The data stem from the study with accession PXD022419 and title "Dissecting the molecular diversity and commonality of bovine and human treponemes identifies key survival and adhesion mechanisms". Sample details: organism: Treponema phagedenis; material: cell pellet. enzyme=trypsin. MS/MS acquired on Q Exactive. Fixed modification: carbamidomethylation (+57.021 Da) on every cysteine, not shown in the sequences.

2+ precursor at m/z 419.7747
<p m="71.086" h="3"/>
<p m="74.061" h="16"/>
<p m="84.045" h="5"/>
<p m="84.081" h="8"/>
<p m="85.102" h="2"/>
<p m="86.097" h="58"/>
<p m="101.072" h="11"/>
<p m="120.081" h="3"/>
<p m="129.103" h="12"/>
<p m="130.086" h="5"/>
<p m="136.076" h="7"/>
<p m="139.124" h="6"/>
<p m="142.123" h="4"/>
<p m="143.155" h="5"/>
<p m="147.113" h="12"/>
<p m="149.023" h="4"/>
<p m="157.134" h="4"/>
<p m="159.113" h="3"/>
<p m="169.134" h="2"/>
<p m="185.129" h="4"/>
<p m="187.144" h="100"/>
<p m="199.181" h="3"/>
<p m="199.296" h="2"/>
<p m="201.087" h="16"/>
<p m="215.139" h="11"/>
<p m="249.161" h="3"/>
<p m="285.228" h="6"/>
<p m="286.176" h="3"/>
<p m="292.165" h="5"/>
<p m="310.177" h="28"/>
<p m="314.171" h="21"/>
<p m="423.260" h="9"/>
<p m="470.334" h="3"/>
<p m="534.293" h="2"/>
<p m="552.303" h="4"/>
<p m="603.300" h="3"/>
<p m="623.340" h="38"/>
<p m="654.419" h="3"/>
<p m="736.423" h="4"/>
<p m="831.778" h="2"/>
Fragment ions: y1 +K 147.113, y4 +PLI 470.334, y6 +PS 654.419, b2 +IA 185.129, y1-H2O 129.103, y1-NH3 130.086, a2 157.134, imm K-NH3 84.081, imm L/I 86.097
Putative IDs:
1. IAPSPLIK [90%]
Elemental formula: C40H71N9O10
Calculated mass: 837.5324 Da
Mass error: +2.9 ppm
Bond coverage: 3 of 7
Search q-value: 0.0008
From protein: Peptide chain release factor 3 (prfC, A0A0B7GX67)
Position in protein: 276-283
Order taken from the database: I1-A2, P3-S4, P5-I7
Probably mixed in: TLAEIYK, charge 2, m/z 419.24; its peaks: b2 215.139, b3 286.176, y2 310.177, y3 423.260, y4 552.303, y5 623.340, y6 736.423